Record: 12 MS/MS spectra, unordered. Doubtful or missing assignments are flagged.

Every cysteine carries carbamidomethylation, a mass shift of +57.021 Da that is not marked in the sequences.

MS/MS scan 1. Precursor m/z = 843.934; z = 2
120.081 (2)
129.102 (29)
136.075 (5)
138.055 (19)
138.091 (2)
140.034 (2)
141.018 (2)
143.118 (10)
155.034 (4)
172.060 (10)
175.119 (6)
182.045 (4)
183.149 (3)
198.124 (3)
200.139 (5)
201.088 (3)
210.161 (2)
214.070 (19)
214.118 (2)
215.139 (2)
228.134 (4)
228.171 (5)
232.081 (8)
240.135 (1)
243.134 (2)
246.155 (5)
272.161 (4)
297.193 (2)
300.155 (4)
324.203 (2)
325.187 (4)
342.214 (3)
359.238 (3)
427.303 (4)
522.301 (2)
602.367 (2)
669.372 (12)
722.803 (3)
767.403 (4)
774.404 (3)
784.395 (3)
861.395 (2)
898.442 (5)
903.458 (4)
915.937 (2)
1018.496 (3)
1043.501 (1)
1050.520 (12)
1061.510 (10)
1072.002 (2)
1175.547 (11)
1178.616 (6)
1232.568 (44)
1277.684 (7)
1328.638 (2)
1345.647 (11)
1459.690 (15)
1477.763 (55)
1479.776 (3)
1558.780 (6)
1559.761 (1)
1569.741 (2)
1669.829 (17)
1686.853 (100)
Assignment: KVNLGNYNDFYIAR 0.99
Chemical formula: C77H115N21O22
Calculated monoisotopic mass: 1685.8526 Da
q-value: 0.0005
Precursor neutral mass: 1685.853 Da
Annotated peaks: p+ at 1686.853; y(10)+ at 1232.568; y(12)+ at 1459.690; y(5)+ at 669.372; y(9)+ at 1175.547; y(11)+ at 1345.647; y(8)+ at 1061.510; y(13)+ at 1558.780; y(1)+ at 175.119; y(7)+ at 898.442; immonium Y at 136.075; b(2)+ at 228.171; y(2)+ at 246.155; b(3)-NH3+ at 325.187; b(8)+ at 903.458; b(3)+ at 342.214; y(6)+ at 784.395; b(9)+ at 1018.496; y(3)+ at 359.238; y(4)+ at 522.301; b(3)-H2O+ at 324.203; immonium F at 120.081; b(11)+ at 1328.638; b(2)-H2O+ at 210.161; y(8)-H2O+ at 1043.501

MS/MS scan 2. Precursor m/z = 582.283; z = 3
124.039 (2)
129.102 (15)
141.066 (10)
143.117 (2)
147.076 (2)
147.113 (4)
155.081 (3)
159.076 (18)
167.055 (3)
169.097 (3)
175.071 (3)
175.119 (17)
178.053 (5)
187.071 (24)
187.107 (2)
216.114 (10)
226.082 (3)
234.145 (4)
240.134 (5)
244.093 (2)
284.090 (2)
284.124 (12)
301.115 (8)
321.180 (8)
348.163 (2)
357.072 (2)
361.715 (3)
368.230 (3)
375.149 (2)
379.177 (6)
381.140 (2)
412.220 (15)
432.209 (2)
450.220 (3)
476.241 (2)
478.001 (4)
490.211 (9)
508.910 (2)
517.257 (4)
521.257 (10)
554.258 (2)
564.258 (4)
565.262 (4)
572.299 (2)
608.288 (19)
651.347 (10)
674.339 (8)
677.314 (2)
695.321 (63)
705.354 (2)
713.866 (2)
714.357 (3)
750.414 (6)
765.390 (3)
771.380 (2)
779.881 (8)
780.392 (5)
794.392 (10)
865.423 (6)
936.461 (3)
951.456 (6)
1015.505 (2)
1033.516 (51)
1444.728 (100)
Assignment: GENPGEKPAAVSSAESSK 0.99
Chemical formula: C71H117N21O30
Calculated monoisotopic mass: 1743.8275 Da
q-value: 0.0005
Precursor neutral mass: 1743.827 Da
Annotated peaks: y(15)+ at 1444.728; y(7)+ at 695.321; y(11)+ at 1033.516; b(2)+ at 187.071; y(6)+ at 608.288; a(2)+ at 159.076; y(1)-H2O+ at 129.102; internal PGEK at 412.220; internal PGE at 284.124; y(8)+ at 794.392; y(5)+ at 521.257; y(14)++ at 674.339; y(16)++ at 779.881; y(3)+ at 321.180; b(3)+ at 301.115; y(9)+ at 865.423; b(10)+ at 951.456; internal PAA at 240.134; y(2)+ at 234.145; y(11)++ at 517.257; y(1)+ at 147.113; y(4)+ at 450.220; y(15)-NH3++ at 714.357; internal KPAA at 368.230; internal PA at 169.097; internal PG at 155.081; internal EN-H2O at 226.082; y(10)+ at 936.461; internal SS at 175.071; y(15)-H2O++ at 713.866; b(3)-NH3+ at 284.090; y(7)-H2O+ at 677.314; internal EN at 244.093; y(16)-NH3++ at 771.380; y(11)-H2O+ at 1015.505; b(4)-NH3+ at 381.140; y(7)++ at 348.163; y(4)-H2O+ at 432.209; internal SS-CO at 147.076; y(12)-H2O++ at 572.299; internal VS at 187.107; internal SSAE at 375.149

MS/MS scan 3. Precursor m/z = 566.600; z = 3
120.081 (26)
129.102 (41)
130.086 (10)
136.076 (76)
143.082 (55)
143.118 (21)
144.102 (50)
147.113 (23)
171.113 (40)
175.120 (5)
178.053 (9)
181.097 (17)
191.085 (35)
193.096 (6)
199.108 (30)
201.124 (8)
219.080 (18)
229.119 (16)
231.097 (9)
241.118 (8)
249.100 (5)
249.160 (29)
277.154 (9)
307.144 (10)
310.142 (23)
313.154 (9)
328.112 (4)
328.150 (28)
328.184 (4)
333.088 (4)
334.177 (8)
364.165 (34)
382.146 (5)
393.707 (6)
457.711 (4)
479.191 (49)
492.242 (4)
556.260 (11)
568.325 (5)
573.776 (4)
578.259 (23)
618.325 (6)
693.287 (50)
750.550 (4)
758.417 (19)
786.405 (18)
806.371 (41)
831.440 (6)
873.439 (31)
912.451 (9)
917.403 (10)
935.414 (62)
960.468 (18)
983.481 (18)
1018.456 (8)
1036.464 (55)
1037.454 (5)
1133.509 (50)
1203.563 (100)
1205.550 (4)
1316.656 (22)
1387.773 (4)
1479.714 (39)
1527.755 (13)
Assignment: SMYIGYAYDRETTK 0.99
Chemical formula: C75H112N18O25S
Calculated monoisotopic mass: 1696.7767 Da
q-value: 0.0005
Precursor neutral mass: 1696.778 Da
Annotated peaks: y(10)+ at 1203.563; immonium Y at 136.076; y(1)-H2O+ at 129.102; y(12)+ at 1479.714; a(2)+ at 191.085; y(1)+ at 147.113; y(11)+ at 1316.656; b(2)+ at 219.080; y(8)+ at 983.481; y(1)-NH3+ at 130.086; y(7)+ at 912.451; internal YIG at 334.177; b(3)+ at 382.146; y(8)++ at 492.242; y(9)++ at 573.776

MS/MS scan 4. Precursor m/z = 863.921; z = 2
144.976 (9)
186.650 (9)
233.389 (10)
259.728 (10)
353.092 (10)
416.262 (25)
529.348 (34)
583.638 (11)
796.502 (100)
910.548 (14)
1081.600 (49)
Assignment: TDDEGQGNNPAVIAAVR 0.90
Chemical formula: C70H115N23O28
Calculated monoisotopic mass: 1725.8282 Da
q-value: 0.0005
Precursor neutral mass: 1725.827 Da
Annotated peaks: y(8)+ at 796.502; y(11)+ at 1081.600; y(5)+ at 529.348; y(4)+ at 416.262; y(9)+ at 910.548

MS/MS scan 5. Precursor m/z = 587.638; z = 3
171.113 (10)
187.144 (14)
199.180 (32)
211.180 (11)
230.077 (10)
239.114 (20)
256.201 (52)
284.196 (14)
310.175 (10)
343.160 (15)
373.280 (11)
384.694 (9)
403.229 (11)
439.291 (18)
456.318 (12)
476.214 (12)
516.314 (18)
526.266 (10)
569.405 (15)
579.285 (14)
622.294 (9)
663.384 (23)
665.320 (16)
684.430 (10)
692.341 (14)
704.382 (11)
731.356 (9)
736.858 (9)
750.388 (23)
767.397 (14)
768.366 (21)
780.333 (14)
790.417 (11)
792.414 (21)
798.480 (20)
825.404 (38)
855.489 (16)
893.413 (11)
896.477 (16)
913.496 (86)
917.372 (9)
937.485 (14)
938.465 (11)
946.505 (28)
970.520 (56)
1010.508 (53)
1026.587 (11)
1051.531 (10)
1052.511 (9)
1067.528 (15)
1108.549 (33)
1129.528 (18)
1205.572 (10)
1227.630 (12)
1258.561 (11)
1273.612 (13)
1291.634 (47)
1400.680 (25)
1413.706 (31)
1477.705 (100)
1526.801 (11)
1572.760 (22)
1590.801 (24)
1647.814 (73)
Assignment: LGLWNEDLKQEIM(ox)R 0.90
Chemical formula: C77H125N21O24S
Calculated monoisotopic mass: 1759.8927 Da
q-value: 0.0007
Precursor neutral mass: 1759.892 Da
Annotated peaks: y(11)+ at 1477.705; y(13)+ at 1647.814; a(3)+ at 256.201; y(10)+ at 1291.634; y(11)-CH4SO+ at 1413.706; y(12)+ at 1590.801; y(12)-H2O+ at 1572.760; b(3)+ at 284.196; y(5)+ at 692.341; y(10)-H2O+ at 1273.612; y(10)-CH4SO+ at 1227.630; y(12)-CH4SO+ at 1526.801; b(2)+ at 171.113

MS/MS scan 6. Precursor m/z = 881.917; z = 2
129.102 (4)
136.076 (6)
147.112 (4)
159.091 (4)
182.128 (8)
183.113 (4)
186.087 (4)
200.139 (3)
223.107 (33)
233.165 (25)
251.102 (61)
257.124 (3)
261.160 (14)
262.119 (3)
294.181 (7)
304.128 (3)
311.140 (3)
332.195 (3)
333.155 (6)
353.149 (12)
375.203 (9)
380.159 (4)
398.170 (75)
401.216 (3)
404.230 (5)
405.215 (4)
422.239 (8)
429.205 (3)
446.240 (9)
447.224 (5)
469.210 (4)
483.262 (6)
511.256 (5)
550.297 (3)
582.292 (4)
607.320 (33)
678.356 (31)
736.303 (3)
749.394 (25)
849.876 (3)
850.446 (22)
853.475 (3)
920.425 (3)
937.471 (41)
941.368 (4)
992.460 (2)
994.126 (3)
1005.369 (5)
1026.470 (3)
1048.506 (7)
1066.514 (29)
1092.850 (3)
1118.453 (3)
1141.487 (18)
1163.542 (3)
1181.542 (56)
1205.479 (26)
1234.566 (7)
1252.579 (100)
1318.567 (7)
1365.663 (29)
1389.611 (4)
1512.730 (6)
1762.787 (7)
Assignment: SYFIADESTAAGQQFK 0.99
Chemical formula: C79H115N19O27
Calculated monoisotopic mass: 1761.8210 Da
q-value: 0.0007
Precursor neutral mass: 1761.819 Da
Annotated peaks: y(12)+ at 1252.579; b(3)+ at 398.170; b(2)+ at 251.102; y(11)+ at 1181.542; y(9)+ at 937.471; a(2)+ at 223.107; y(5)+ at 607.320; y(6)+ at 678.356; y(13)+ at 1365.663; y(10)+ at 1066.514; y(7)+ at 749.394; internal FI-CO at 233.165; y(8)+ at 850.446; internal FI at 261.160; y(3)+ at 422.239; y(12)-H2O+ at 1234.566; y(10)-H2O+ at 1048.506; y(2)+ at 294.181; y(14)+ at 1512.730; a(4)+ at 483.262; immonium Y at 136.076; internal FIAD at 447.224; b(4)+ at 511.256; y(3)-H2O+ at 404.230; b(5)+ at 582.292; y(3)-NH3+ at 405.215; y(1)+ at 147.112; b(3)-H2O+ at 380.159; internal GQ at 186.087; y(1)-H2O+ at 129.102; internal FIA at 332.195; internal YF at 311.140; y(11)-H2O+ at 1163.542; internal QQ at 257.124; y(4)+ at 550.297

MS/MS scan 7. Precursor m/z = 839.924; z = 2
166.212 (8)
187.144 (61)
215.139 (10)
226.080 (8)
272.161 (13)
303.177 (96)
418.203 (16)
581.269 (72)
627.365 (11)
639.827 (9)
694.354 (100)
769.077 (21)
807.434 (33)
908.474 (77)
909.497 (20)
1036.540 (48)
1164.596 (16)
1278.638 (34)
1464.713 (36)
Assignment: TLGENQQTIIYDQR 0.99
Chemical formula: C71H115N21O26
Calculated monoisotopic mass: 1677.8322 Da
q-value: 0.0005
Precursor neutral mass: 1677.833 Da
Annotated peaks: y(5)+ at 694.354; y(2)+ at 303.177; y(7)+ at 908.474; y(4)+ at 581.269; a(2)+ at 187.144; y(8)+ at 1036.540; y(12)+ at 1464.713; y(10)+ at 1278.638; y(6)+ at 807.434; y(9)+ at 1164.596; y(3)+ at 418.203; b(3)+ at 272.161; b(2)+ at 215.139; y(10)++ at 639.827

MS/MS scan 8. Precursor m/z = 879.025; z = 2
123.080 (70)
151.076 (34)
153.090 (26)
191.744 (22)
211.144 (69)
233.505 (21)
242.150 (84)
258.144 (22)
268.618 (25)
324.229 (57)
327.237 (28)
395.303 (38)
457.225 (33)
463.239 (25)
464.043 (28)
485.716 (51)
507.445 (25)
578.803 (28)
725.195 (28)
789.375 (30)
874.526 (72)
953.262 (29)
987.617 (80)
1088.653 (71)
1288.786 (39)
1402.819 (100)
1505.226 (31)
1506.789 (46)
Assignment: LAGINSLTITLLAESLK 0.90
Chemical formula: C79H141N19O25
Calculated monoisotopic mass: 1756.0346 Da
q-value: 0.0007
Precursor neutral mass: 1756.035 Da
Annotated peaks: y(13)+ at 1402.819; b(3)+ at 242.150; y(9)+ at 987.617; y(8)+ at 874.526; y(10)+ at 1088.653; y(12)+ at 1288.786

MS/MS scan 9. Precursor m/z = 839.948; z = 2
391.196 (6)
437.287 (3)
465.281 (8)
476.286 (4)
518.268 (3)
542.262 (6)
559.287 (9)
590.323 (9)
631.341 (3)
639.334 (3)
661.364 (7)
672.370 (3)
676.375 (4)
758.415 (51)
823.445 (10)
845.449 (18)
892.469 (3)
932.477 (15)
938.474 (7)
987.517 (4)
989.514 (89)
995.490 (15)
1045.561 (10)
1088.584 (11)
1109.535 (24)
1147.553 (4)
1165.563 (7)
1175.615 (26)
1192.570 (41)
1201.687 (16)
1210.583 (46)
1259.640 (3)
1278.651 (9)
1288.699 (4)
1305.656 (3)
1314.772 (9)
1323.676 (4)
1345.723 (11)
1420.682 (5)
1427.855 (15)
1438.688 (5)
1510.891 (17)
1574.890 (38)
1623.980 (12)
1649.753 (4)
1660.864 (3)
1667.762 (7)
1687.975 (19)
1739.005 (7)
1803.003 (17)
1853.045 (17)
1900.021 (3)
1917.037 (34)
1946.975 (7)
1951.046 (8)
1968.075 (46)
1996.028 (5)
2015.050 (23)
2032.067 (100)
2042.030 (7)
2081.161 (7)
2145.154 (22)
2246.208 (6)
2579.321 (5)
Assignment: GYIGLSVPNFIQTNR 0.98
Chemical formula: C76H119N21O22
Calculated monoisotopic mass: 1677.8839 Da
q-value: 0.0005
Precursor neutral mass: 1677.881 Da
Annotated peaks: y(8)+ at 989.514; y(10)+ at 1175.615; y(9)+ at 1088.584; y(12)+ at 1345.723; b(4)+ at 391.196; y(11)+ at 1288.699; y(7)+ at 892.469; b(7)-H2O+ at 672.370; y(4)+ at 518.268

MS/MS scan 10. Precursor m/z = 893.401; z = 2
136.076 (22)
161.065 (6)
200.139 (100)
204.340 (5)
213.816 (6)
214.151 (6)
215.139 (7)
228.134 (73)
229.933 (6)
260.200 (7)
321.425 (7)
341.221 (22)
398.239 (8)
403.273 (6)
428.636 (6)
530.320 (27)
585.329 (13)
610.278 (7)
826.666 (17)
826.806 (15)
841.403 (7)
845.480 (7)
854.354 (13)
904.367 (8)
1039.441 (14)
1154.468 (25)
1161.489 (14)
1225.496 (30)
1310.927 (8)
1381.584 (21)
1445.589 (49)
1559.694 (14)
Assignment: NILGYADANSTEM(ox)NEK 0.90
Chemical formula: C73H116N20O30S
Calculated monoisotopic mass: 1784.7887 Da
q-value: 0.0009
Precursor neutral mass: 1784.787 Da
Annotated peaks: a(2)+ at 200.139; b(2)+ at 228.134; y(13)+ at 1445.589; y(11)+ at 1225.496; y(10)+ at 1154.468; b(3)+ at 341.221; immonium Y at 136.076; y(13)-CH4SO+ at 1381.584; y(9)+ at 1039.441; y(7)+ at 854.354; b(4)+ at 398.239

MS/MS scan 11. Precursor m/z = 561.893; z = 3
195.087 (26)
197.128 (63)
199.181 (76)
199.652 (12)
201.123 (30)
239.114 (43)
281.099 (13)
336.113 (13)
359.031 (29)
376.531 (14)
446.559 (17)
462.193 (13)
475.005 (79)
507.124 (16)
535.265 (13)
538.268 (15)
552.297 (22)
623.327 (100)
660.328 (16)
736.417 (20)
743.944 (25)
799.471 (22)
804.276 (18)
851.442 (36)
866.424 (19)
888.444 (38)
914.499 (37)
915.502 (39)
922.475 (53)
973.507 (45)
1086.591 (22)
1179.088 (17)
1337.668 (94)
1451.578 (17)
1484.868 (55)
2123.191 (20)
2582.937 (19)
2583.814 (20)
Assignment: no peptide assigned
Precursor neutral mass: 1682.657 Da

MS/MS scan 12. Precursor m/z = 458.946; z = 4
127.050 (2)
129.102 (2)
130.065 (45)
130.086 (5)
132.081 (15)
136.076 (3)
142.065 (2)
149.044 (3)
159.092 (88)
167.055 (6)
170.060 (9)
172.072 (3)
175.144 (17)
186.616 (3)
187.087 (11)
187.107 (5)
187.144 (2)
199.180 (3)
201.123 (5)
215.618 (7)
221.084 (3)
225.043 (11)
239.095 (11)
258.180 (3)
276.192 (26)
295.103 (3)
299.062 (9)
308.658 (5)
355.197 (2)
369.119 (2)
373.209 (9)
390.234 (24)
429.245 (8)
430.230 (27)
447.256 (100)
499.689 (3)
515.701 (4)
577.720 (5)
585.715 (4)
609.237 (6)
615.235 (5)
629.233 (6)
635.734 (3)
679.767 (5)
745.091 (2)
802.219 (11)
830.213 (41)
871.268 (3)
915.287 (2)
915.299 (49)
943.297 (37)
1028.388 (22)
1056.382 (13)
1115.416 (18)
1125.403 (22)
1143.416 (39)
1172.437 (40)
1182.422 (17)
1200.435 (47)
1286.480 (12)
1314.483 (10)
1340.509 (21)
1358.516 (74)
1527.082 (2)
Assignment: unassigned
Precursor neutral mass: 1831.755 Da

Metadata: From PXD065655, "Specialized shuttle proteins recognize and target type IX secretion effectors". This one is from Flavobacterium johnsoniae. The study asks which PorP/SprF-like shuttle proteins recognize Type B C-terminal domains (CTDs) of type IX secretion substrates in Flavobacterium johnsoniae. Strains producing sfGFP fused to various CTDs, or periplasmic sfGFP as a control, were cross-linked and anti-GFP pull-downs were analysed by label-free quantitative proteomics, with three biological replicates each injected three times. Peptides were generated by digestion with trypsin. Acquired on Q Exactive Plus. The peak lists were processed by MaxQuant, which moves fragments of known charge to their 1+ m/z.